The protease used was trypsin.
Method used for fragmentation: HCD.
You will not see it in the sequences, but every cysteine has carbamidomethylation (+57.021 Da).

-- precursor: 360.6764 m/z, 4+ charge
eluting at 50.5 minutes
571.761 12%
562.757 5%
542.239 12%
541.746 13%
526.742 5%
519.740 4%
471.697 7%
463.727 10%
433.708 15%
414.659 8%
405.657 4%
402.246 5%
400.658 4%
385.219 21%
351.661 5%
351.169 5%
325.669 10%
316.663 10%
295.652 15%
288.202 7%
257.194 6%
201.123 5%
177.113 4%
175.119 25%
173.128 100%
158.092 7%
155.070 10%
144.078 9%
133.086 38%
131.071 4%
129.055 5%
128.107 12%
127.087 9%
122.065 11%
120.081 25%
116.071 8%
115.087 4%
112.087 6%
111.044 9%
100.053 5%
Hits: {"SLPSEFEPINLR with a calcium ion in place of two protons (+37.947 Da); the site is not settled": "probable"}
Peak identities: 112.087 is immonium R-NH3, 120.081 is immonium F, 158.092 is y1-NH3+, 173.128 is a2+, 175.119 is y1+, 201.123 is b2+, 288.202 is y2+, 385.219 is y3-NH3+, 402.246 is y3+, 463.727 is y7++, 562.757 is y9-H2O++, 571.761 is y9++